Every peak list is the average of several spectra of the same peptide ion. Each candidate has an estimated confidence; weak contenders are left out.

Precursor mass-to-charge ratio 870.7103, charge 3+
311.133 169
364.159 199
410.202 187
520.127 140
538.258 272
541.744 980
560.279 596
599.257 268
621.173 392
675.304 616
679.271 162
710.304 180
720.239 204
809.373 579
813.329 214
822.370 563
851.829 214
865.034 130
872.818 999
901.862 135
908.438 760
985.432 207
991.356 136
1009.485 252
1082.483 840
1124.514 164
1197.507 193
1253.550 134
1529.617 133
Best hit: YFVQN(deam)GVVTDEC(cam)DPYFDPVGC(cam)K
Match probability: 98%
Mods: deamidation on N5, carbamidomethylation on C12 and carbamidomethylation on C21 | Calculated monoisotopic mass: 2609.1090 Da | Intensity explained: 77% | Backbone bonds with an ion: 16 of 21
Fragment assignments:
311.133 169 b2+
364.159 199 y3+
410.202 187 b3+
520.127 140 DEC(cam)D internal
538.258 272 b4+
541.744 980 y9++
560.279 596 y5+
599.257 268 y10++
621.173 392 ?
675.304 616 y6+
679.271 162 y11++
710.304 180 b6+
720.239 204 ?
809.373 579 b7+
813.329 214 ?
822.370 563 y7+
851.829 214 y14++
865.034 130 ?
872.818 999 ?
901.862 135 ?
908.438 760 b8+
985.432 207 y8+
991.356 136 ?
1009.485 252 b9+
1082.483 840 y9+
1124.514 164 b10+
1197.507 193 y10+
1253.550 134 b11+
1529.617 133 ?

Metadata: Source species: Zea mays. Fragmentation | CID.